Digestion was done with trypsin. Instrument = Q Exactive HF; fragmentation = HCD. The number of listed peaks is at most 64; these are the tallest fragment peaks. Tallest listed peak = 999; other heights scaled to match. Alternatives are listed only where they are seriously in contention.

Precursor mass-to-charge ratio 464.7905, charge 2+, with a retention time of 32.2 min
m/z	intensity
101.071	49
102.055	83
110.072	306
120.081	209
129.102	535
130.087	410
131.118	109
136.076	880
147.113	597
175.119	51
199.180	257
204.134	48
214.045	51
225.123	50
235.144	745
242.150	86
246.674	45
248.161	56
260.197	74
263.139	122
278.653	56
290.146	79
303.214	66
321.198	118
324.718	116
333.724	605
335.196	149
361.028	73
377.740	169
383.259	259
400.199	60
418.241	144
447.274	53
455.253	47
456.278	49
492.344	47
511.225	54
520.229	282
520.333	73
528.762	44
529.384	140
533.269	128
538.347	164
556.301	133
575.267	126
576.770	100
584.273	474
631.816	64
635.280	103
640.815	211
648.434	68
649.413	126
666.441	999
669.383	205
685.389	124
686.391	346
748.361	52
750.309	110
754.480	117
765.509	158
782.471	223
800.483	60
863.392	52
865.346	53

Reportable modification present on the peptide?
Nope.

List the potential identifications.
{"YVHRLIK": "very strong"}

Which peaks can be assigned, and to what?
y1 = 147.113, y2 = 260.197, y4 = 529.384, y5 = 666.441, y5++ = 333.724, y6 = 765.509, y6++ = 383.259, b2 = 263.139, b3 = 400.199, b4 = 556.301, b4++ = 278.653, b5 = 669.383, b5++ = 335.196, b6 = 782.471, y1-H2O = 129.102, y1-NH3 = 130.087, y5-NH3 = 649.413, a2 = 235.144, precursor-NH3++ = 456.278, int HRLI = 520.333, immonium H = 110.072, immonium Y = 136.076